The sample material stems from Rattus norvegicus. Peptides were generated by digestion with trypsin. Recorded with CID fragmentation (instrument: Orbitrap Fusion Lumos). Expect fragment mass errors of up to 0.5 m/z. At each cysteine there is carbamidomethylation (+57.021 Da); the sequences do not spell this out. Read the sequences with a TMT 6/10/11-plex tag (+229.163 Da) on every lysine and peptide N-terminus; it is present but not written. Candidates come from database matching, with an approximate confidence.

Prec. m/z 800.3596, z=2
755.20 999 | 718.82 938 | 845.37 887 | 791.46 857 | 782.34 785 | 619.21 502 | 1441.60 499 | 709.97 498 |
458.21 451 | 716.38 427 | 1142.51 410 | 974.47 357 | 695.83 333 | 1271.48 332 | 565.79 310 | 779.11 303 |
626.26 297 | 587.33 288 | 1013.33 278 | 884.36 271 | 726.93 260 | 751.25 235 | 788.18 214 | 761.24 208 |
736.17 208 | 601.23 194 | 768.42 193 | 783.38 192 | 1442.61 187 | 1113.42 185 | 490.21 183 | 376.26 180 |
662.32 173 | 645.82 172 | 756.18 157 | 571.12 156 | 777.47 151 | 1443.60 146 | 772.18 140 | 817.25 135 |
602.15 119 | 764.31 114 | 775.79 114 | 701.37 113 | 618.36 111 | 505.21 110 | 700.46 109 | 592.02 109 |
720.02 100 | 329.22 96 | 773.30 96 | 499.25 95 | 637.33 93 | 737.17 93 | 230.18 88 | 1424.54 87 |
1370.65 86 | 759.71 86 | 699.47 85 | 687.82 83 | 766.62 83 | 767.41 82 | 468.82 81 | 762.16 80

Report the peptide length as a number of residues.
Residues: 10.

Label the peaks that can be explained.
626.26 [y4], 755.20 [y5], 884.36 [y6], 1013.33 [y7], 1142.51 [y8], 1271.48 [y9], 329.22 [b1], 458.21 [b2], 587.33 [b3], 716.38 [b4], 845.37 [b5], 974.47 [b6], 565.79 [b7++], 645.82 [b8++], 709.97 [b9++], 791.46 [precursor-H2O++], 756.18 [y5 isotope]

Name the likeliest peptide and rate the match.
VEEEEERCQY
Reliability: high
Lower-ranked matches: none in contention

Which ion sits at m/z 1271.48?
The peak at m/z 1271.48 comes from y9, that is, the last 9 residues (EEEEERCQY), charge 1+.

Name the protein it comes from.
Myosin-9 (Myh9, Q62812), residues 924 to 933.